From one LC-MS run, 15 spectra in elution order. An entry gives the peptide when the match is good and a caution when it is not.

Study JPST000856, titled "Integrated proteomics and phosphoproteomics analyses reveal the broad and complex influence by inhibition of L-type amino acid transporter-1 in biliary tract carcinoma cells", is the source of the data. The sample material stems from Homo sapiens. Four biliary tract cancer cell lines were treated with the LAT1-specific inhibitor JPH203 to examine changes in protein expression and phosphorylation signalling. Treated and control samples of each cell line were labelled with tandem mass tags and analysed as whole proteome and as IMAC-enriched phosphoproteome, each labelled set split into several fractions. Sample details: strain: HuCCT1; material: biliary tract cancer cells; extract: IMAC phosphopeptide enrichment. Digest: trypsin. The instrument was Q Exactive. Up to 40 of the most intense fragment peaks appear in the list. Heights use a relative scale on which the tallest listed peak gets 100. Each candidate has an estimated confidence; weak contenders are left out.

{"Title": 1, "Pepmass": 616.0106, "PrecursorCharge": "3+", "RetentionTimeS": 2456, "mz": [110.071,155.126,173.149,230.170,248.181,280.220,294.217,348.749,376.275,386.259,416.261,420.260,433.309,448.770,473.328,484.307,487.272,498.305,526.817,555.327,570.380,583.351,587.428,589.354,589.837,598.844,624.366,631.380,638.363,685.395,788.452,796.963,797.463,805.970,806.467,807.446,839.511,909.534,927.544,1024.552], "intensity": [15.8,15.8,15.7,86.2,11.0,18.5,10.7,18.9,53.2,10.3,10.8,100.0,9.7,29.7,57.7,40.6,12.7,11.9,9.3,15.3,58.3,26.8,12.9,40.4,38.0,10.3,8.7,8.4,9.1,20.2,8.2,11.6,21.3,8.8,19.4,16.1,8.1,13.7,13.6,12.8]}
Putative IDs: {"[TMT6plex]-K[TMT6plex]DHNVGS[Phospho]PPK[TMT6plex]": "95%"}
Modified residues: a TMT 6/10/11-plex tag on the N-terminus, a TMT 6/10/11-plex tag on K1, phosphorylation on S7 and a TMT 6/10/11-plex tag on K10
Matched intensity: 56%
Neutral mass: 1845.010 Da
Order not fixed by the main ion series: D2-H3, N4-V5
Ions assigned: [(110.071, "imm. H"), (230.170, "cleaved tag"), (294.217, "b1^2"), (376.275, "y1"), (420.260, "b3^2"), (473.328, "y2"), (526.817, "b5^2"), (555.327, "b6^2"), (570.380, "y3"), (583.351, "precursor-H3PO4^3"), (587.428, "b1"), (589.837, "b7-H3PO4^2"), (638.363, "b8-H3PO4^2"), (839.511, "b3"), (909.534, "y7-H3PO4")]

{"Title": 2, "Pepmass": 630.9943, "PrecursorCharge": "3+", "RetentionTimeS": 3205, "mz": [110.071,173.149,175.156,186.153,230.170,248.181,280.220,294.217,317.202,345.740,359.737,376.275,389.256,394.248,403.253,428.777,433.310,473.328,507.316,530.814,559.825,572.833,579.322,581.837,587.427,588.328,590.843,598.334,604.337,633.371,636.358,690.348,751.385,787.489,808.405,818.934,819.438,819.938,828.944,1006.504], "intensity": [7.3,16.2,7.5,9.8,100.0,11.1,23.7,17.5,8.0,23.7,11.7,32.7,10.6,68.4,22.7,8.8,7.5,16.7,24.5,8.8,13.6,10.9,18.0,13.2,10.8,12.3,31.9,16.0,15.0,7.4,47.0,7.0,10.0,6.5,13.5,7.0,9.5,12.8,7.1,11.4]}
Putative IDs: {"[TMT6plex]-K[TMT6plex]MSPT[Phospho]GN[Deamidated]EMK[TMT6plex]": "65%"}
Neutral mass: 1889.961 Da
Ions assigned: [(230.170, "cleaved tag"), (294.217, "b1^2"), (359.737, "b2^2"), (376.275, "y1"), (394.248, "b3-H2O^2"), (403.253, "b3^2"), (507.316, "y2"), (579.322, "b7-H3PO4^2"), (587.427, "b1"), (598.334, "precursor-H3PO4^3"), (636.358, "y3"), (751.385, "y4"), (787.489, "b3-H2O"), (808.405, "y5")]

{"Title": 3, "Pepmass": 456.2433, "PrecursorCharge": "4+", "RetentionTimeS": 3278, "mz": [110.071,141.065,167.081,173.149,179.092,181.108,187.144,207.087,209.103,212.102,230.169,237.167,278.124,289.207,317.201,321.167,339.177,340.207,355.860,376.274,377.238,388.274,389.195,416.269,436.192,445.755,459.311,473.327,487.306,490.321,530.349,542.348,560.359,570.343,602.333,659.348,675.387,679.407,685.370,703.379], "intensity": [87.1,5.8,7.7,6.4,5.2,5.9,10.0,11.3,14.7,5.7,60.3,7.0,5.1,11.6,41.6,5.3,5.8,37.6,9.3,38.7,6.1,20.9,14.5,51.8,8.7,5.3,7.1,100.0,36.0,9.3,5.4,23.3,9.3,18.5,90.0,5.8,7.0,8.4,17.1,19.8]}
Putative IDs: {"[TMT6plex]-SVADTLGTAHS[Phospho]PK[TMT6plex]": "99%"}
Modified residues: a TMT 6/10/11-plex tag on the N-terminus, phosphorylation on S11 and a TMT 6/10/11-plex tag on K13
Matched intensity: 83%
Neutral mass: 1820.944 Da
Order not fixed by the main ion series: L6-A9, H10-S11
Ions assigned: [(110.071, "imm. H"), (181.108, "int(AH-CO)"), (209.103, "int(AH)"), (230.169, "cleaved tag"), (237.167, "y2^2"), (289.207, "a1"), (317.201, "b1"), (340.207, "y4-H3PO4^2"), (376.274, "y1"), (388.274, "a2"), (389.195, "y4^2"), (416.269, "b2"), (459.311, "a3"), (473.327, "y2"), (487.306, "b3"), (542.348, "y3-H3PO4"), (602.333, "b4"), (675.387, "a5"), (679.407, "y4-H3PO4"), (685.370, "b5-H2O"), (703.379, "b5")]

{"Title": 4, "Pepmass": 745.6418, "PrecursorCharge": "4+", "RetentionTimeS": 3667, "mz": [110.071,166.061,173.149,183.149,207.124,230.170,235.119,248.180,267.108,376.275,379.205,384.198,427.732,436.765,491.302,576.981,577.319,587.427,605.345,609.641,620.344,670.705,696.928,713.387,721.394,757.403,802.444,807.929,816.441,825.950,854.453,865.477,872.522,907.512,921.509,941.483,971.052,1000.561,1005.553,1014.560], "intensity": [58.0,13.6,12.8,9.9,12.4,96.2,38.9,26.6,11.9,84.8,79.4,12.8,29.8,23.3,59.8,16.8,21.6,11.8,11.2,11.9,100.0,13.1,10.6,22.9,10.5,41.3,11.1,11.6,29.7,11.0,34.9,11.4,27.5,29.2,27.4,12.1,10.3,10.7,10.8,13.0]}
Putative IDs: {"[TMT6plex]-K[TMT6plex]SESPFRETEPLVS[Phospho]PHQ[Deamidated]DK[TMT6plex]": "55%", "[TMT6plex]-K[TMT6plex]SES[Phospho]PFRETEPLVSPHQDK[TMT6plex] isolated at M+1": "10%"}
Neutral mass: 2978.538 Da
Ions assigned (top candidate): [(110.071, "imm. H"), (207.124, "int(PH-CO)"), (230.170, "cleaved tag"), (235.119, "int(PH)"), (267.108, "int(HQ[Deamidated])"), (376.275, "y1"), (379.205, "y4^2"), (427.732, "y5^2"), (436.765, "b4-H2O^2"), (491.302, "y2"), (587.427, "b1"), (620.344, "y3"), (757.403, "y4"), (816.441, "b10-H2O^2"), (854.453, "y5"), (872.522, "b4-H2O"), (921.509, "b12-H2O^2"), (971.052, "b13-H2O^2"), (1014.560, "b14-H3PO4^2")]

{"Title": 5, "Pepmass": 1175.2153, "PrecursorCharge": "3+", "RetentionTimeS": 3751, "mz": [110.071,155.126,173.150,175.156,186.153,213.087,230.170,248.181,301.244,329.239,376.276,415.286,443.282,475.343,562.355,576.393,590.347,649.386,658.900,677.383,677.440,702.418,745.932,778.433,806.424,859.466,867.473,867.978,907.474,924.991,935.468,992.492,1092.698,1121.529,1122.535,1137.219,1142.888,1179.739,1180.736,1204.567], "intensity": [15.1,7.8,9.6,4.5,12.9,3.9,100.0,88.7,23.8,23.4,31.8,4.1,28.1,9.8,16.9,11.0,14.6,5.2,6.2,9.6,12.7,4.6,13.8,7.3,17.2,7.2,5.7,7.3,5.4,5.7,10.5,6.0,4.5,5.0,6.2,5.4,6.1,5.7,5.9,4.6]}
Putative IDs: {"[TMT6plex]-VNFSEEGET[Phospho]EEDDQDSSHSSVTTVK[TMT6plex]AR isolated at M+2": "20%", "[TMT6plex]-VNFSEEGETEEDDQDSSHSS[Phospho]VTTVK[TMT6plex]AR isolated at M+2": "15%", "[TMT6plex]-VNFSEEGETEEDDQDSSHS[Phospho]SVTTVK[TMT6plex]AR isolated at M+2": "15%", "[TMT6plex]-VNFSEEGETEEDDQDS[Phospho]SHSSVTTVK[TMT6plex]AR isolated at M+2": "10%"}
Neutral mass: 3522.624 Da (M+2 peak)
Ions assigned (top candidate): [(110.071, "imm. H"), (230.170, "cleaved tag"), (301.244, "a1"), (329.239, "b1"), (415.286, "a2"), (443.282, "b2"), (562.355, "a3"), (590.347, "b3"), (649.386, "a4"), (677.383, "b4"), (778.433, "a5"), (806.424, "b5"), (907.474, "a6"), (935.468, "b6"), (992.492, "b7"), (1121.529, "b8"), (1122.535, "b8+i"), (1204.567, "b9-H3PO4")]

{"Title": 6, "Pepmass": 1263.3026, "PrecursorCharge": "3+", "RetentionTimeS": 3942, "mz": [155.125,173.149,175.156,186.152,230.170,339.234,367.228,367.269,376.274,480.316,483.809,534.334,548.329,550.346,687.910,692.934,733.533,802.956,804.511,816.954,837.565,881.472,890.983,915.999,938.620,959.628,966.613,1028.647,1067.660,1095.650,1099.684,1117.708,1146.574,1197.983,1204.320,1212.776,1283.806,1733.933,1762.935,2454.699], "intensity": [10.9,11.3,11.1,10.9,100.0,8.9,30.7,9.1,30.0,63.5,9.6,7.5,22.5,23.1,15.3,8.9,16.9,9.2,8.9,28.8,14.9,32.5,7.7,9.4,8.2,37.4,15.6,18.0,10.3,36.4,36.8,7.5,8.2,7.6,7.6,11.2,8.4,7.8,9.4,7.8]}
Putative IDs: {"[TMT6plex]-HIK[TMT6plex]EEPLS[Phospho]EEEPC[Carbamidomethyl]TSTAIAS[Phospho]PEK[TMT6plex]K[TMT6plex] isolated at M+1": "99%"}
Modified residues: a TMT 6/10/11-plex tag on the N-terminus, a TMT 6/10/11-plex tag on K3, phosphorylation on S8, carbamidomethylation on C13, phosphorylation on S20, a TMT 6/10/11-plex tag on K23 and a TMT 6/10/11-plex tag on K24
Matched intensity: 81%
Neutral mass: 3786.886 Da (M+1 peak)
Order not fixed by the main ion series: P6-S20, P21-E22
Ions assigned: [(230.170, "cleaved tag"), (339.234, "a1"), (367.228, "b1"), (367.269, "y2^2"), (376.274, "y1"), (480.316, "b2"), (483.809, "b4^2"), (548.329, "b5^2"), (550.346, "y6-H3PO4^2"), (687.910, "b8-H3PO4^2"), (692.934, "y9-H3PO4^2"), (733.533, "y2"), (816.954, "b10-H3PO4^2"), (837.565, "b3"), (881.472, "b11-H3PO4^2"), (938.620, "a4"), (959.628, "y4"), (966.613, "b4"), (1028.647, "y5-H3PO4"), (1067.660, "a5"), (1095.650, "b5"), (1099.684, "y6-H3PO4"), (1212.776, "y7-H3PO4"), (1283.806, "y8-H3PO4")]

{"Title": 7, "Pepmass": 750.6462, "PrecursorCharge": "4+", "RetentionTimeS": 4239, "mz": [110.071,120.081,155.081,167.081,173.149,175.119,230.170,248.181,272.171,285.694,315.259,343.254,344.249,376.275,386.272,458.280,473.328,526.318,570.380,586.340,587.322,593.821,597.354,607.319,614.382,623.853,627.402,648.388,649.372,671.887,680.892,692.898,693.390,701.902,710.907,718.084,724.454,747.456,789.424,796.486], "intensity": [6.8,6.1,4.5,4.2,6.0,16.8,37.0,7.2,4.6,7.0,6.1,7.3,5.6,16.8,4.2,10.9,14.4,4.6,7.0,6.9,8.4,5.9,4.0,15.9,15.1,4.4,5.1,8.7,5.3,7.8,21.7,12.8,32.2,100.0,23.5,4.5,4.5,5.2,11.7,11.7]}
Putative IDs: {"[TMT6plex]-NLS[Phospho]PTPASPNQGPPPQVPVSPGPPK[TMT6plex] isolated at M+1": "50%", "[TMT6plex]-NLSPT[Phospho]PASPNQGPPPQVPVSPGPPK[TMT6plex] isolated at M+1": "15%", "[TMT6plex]-NLSPTPAS[Phospho]PNQGPPPQVPVSPGPPK[TMT6plex] isolated at M+1": "5%"}
Neutral mass: 2998.556 Da (M+1 peak)
Ions assigned (top candidate): [(230.170, "cleaved tag"), (285.694, "y3^2"), (376.275, "y1"), (473.328, "y2"), (526.318, "b3-H3PO4"), (570.380, "y3"), (627.402, "y4"), (724.454, "y5")]

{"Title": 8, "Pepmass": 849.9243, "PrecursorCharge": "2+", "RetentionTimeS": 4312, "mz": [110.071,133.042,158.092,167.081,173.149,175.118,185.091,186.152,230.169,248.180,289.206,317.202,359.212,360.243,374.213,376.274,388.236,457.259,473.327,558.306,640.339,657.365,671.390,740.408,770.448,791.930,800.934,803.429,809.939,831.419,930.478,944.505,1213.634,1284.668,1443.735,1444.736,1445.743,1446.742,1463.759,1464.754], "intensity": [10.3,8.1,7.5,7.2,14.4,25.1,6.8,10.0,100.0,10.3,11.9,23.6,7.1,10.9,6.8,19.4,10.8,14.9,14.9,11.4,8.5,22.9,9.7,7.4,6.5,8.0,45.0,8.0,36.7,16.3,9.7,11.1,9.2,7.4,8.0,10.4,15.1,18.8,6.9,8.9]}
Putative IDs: {"[TMT6plex]-SAS[Phospho]TLC[Carbamidomethyl]LPSVGAAR": "85%", "[TMT6plex]-SAST[Phospho]LC[Carbamidomethyl]LPSVGAAR": "10%"}
Modified residues: a TMT 6/10/11-plex tag on the N-terminus, phosphorylation on S3 and carbamidomethylation on C6
Matched intensity: 65%
Neutral mass: 1697.834 Da
Order not fixed by the main ion series: S3-L5, P8-V10, G11-A13
Ions assigned (top candidate): [(133.042, "imm. C(cam)"), (158.092, "y1-NH3"), (167.081, "int(PS-H2O)"), (175.118, "y1"), (185.091, "int(PS)"), (230.169, "cleaved tag"), (289.206, "a1"), (317.202, "b1"), (360.243, "a2"), (374.213, "y4"), (388.236, "b2"), (457.259, "b3-H3PO4"), (558.306, "b4-H3PO4"), (640.339, "y7-NH3"), (657.365, "y7"), (671.390, "b5-H3PO4"), (770.448, "y8"), (800.934, "precursor-H3PO4^2"), (831.419, "b6-H3PO4"), (930.478, "y9"), (944.505, "b7-H3PO4"), (1213.634, "y12-H3PO4"), (1284.668, "b11-H3PO4")]

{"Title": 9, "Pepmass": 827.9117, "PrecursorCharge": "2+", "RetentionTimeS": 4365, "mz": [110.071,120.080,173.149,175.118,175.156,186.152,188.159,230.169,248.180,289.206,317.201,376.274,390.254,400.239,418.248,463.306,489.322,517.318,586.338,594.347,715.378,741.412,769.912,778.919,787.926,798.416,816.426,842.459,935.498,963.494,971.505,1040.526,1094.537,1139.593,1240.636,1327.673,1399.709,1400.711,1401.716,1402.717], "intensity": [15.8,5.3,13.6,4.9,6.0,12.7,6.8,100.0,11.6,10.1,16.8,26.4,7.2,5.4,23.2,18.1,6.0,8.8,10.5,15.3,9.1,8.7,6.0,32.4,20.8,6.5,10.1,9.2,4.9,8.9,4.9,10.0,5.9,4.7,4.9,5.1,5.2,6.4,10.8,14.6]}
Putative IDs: {"[TMT6plex]-STVS[Phospho]ETFMSK[TMT6plex]": "99%"}
Modified residues: a TMT 6/10/11-plex tag on the N-terminus, phosphorylation on S4 and a TMT 6/10/11-plex tag on K10
Matched intensity: 70%
Neutral mass: 1653.809 Da
Order not fixed by the main ion series: none
Ions assigned: [(120.080, "imm. F"), (230.169, "cleaved tag"), (289.206, "a1"), (317.201, "b1"), (376.274, "y1"), (390.254, "a2"), (400.239, "b2-H2O"), (418.248, "b2"), (463.306, "y2"), (489.322, "a3"), (517.318, "b3"), (586.338, "b4-H3PO4"), (594.347, "y3"), (715.378, "b5-H3PO4"), (741.412, "y4"), (778.919, "precursor-H3PO4^2"), (816.426, "b6-H3PO4"), (842.459, "y5"), (963.494, "b7-H3PO4"), (971.505, "y6"), (1040.526, "y7-H3PO4"), (1094.537, "b8-H3PO4"), (1139.593, "y8-H3PO4"), (1240.636, "y9-H3PO4")]

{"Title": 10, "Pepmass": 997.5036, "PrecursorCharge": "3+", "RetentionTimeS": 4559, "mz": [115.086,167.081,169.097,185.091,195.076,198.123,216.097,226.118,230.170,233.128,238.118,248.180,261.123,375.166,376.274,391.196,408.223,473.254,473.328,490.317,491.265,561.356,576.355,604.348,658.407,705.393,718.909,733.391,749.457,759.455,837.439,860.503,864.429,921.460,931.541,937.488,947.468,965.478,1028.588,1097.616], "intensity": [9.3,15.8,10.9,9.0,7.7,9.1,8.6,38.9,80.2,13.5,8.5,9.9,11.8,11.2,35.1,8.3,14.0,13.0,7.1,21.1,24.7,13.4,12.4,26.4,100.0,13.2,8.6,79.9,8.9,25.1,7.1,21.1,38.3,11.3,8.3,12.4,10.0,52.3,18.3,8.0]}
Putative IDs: {"[TMT6plex]-SSSLEM[Oxidation]T[Phospho]PYNTPQLSPATTPANK[TMT6plex] isolated at M+1": "40%", "[TMT6plex]-SSSLEM[Oxidation]TPYNTPQLS[Phospho]PATTPANK[TMT6plex] isolated at M+1": "30%", "[TMT6plex]-SSSLEM[Oxidation]TPYNT[Phospho]PQLSPATTPANK[TMT6plex] isolated at M+1": "5%", "[TMT6plex]-SSSLEM[Oxidation]T[Phospho]PYN[Deamidated]TPQLSPATTPANK[TMT6plex]": "5%"}
Neutral mass: 2989.489 Da (M+1 peak)
Ions assigned (top candidate): [(167.081, "int(SP-H2O)"), (169.097, "int(PA)"), (185.091, "int(SP)"), (198.123, "int(PQ-CO)"), (216.097, "int(NT)"), (226.118, "int(PQ)"), (230.170, "cleaved tag"), (233.128, "int(PY-CO)"), (261.123, "int(PY)"), (375.166, "int(PYN)"), (376.274, "y1"), (473.254, "b3-H2O"), (490.317, "y2"), (491.265, "b3"), (561.356, "y3"), (576.355, "a4"), (604.348, "b4"), (658.407, "y4"), (705.393, "a5"), (733.391, "b5"), (759.455, "y5"), (860.503, "y6"), (931.541, "y7"), (1028.588, "y8"), (1097.616, "y9-H2O")]

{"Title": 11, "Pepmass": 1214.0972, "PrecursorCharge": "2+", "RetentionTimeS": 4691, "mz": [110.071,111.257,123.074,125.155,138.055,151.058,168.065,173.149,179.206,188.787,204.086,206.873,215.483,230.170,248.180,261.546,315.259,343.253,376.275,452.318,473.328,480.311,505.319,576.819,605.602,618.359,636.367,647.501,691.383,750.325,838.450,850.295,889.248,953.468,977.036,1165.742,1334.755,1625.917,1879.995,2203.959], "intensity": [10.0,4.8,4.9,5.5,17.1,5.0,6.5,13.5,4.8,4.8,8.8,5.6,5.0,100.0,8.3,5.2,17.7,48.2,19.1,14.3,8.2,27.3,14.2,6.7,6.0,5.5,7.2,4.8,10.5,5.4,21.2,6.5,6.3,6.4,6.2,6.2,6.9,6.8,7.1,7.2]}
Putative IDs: {"[TMT6plex]-LHSS[Phospho]NPNLSTLDFGEEK[TMT6plex] isolated at M+1": "45%", "[TMT6plex]-LHSSNPNLS[Phospho]TLDFGEEK[TMT6plex] isolated at M+1": "20%", "[TMT6plex]-LHS[Phospho]SNPNLSTLDFGEEK[TMT6plex] isolated at M+1": "15%", "[TMT6plex]-LHSSNPNLST[Phospho]LDFGEEK[TMT6plex] isolated at M+1": "10%"}
Neutral mass: 2426.180 Da (M+1 peak)
Ions assigned (top candidate): [(110.071, "imm. H"), (230.170, "cleaved tag"), (315.259, "a1"), (343.253, "b1"), (376.275, "y1"), (452.318, "a2"), (480.311, "b2"), (505.319, "y2"), (636.367, "b4-H3PO4"), (691.383, "y4"), (838.450, "y5"), (953.468, "y6")]

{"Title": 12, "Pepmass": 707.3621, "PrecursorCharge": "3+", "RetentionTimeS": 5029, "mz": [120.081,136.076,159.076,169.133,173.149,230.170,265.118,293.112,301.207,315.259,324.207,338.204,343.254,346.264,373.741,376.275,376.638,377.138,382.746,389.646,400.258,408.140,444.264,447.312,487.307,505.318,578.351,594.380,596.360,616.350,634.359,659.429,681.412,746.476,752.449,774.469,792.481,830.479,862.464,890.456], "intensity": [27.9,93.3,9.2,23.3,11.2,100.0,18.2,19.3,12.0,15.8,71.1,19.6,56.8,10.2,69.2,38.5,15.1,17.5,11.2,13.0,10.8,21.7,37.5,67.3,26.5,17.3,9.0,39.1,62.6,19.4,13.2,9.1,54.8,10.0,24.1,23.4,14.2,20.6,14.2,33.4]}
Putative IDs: {"[TMT6plex]-LPSS[Phospho]PVYEDAASFK[TMT6plex]A": "75%", "[TMT6plex]-LPS[Phospho]SPVYEDAASFK[TMT6plex]A": "20%"}
Neutral mass: 2119.064 Da
Ions assigned (top candidate): [(120.081, "imm. F"), (136.076, "imm. Y"), (159.076, "int(AS)"), (230.170, "cleaved tag"), (265.118, "int(YE-CO)"), (293.112, "int(YE)"), (315.259, "a1"), (343.254, "b1"), (408.140, "int(YED)"), (447.312, "y2"), (594.380, "y3"), (596.360, "b4-H3PO4"), (681.412, "y4"), (752.449, "y5"), (792.481, "b6-H3PO4"), (862.464, "a6"), (890.456, "b6")]

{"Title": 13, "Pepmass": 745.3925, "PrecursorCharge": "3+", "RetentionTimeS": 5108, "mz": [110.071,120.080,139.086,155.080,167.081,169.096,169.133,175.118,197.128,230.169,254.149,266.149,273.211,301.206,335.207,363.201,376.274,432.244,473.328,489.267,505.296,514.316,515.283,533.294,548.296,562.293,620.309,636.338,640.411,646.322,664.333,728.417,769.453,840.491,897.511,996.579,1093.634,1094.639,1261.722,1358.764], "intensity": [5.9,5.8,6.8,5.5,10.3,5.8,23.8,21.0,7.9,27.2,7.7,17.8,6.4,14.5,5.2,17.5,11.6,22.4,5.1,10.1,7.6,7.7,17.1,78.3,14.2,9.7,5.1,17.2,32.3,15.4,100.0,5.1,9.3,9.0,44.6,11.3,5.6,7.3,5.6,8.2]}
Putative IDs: {"[TMT6plex]-AMTMP[Oxidation]PVS[Phospho]PVGAEGPVVLR isolated at M+1": "60%", "[TMT6plex]-AMTMPP[Oxidation]VS[Phospho]PVGAEGPVVLR isolated at M+1": "25%", "[TMT6plex]-AMTM[Oxidation]PPVS[Phospho]PVGAEGPVVLR isolated at M+1": "10%"}
Neutral mass: 2233.156 Da (M+1 peak)
Ions assigned (top candidate): [(155.080, "int(GP)"), (169.133, "int(PV-CO)"), (175.118, "y1"), (197.128, "int(PV)"), (230.169, "cleaved tag"), (254.149, "int(PVG)"), (273.211, "a1"), (301.206, "b1"), (432.244, "b2"), (505.296, "a3"), (515.283, "b3-H2O"), (533.294, "b3"), (636.338, "a4"), (640.411, "y6"), (646.322, "b4-H2O"), (664.333, "b4"), (769.453, "y7"), (840.491, "y8"), (897.511, "y9"), (996.579, "y10"), (1093.634, "y11"), (1094.639, "y11+i"), (1261.722, "y13-H3PO4"), (1358.764, "y14-H3PO4")]

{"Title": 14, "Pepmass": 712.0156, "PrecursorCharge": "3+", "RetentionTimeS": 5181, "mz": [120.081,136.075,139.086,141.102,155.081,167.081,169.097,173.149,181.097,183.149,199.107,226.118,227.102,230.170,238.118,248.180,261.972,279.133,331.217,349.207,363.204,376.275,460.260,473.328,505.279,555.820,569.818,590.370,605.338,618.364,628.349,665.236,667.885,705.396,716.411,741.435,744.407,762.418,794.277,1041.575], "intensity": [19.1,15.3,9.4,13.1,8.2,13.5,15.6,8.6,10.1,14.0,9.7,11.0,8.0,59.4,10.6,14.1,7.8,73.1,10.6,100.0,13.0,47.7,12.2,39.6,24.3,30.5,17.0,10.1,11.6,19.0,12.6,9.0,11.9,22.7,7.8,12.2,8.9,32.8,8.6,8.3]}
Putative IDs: {"[TMT6plex]-TSSISGPLS[Phospho]PAYTGQVPY": "90%"}
Modified residues: a TMT 6/10/11-plex tag on the N-terminus and phosphorylation on S9
Matched intensity: 36%
Neutral mass: 2133.025 Da
Order not fixed by the main ion series: P7-V16, P17-Y18
Ions assigned: [(136.075, "imm. Y"), (230.170, "cleaved tag"), (279.133, "y2"), (331.217, "b1"), (505.279, "b3"), (590.370, "a4"), (618.364, "b4"), (705.396, "b5"), (744.407, "b6-H2O"), (762.418, "b6"), (1041.575, "b9-H3PO4")]

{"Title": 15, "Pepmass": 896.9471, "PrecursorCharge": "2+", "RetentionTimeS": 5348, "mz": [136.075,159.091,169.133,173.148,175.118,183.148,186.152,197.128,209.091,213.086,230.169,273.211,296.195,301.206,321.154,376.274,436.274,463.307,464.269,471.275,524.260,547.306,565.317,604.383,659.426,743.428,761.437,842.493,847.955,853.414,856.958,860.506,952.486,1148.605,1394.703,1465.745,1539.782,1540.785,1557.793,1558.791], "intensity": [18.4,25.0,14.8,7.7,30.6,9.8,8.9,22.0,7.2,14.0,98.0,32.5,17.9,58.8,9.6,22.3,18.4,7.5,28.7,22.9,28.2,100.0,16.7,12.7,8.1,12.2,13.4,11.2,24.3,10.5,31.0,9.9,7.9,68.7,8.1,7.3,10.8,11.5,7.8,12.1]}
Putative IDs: {"[TMT6plex]-AYTPVVVT[Phospho]Q[Deamidated]WYR": "80%", "[TMT6plex]-AYTPVVVT[Phospho]QWYR isolated at M+1": "10%"}
Neutral mass: 1791.880 Da
Ions assigned (top candidate): [(136.075, "imm. Y"), (159.091, "imm. W"), (169.133, "int(PV-CO)"), (175.118, "y1"), (197.128, "int(PV)"), (230.169, "cleaved tag"), (273.211, "a1"), (296.195, "int(PVV)"), (301.206, "b1"), (321.154, "y2-NH3"), (436.274, "a2"), (464.269, "b2"), (524.260, "y3"), (547.306, "b3-H2O"), (565.317, "b3"), (743.428, "b5-H2O"), (761.437, "b5"), (842.493, "b6-H2O"), (847.955, "precursor-H3PO4^2"), (860.506, "b6"), (1394.703, "y11-H3PO4")]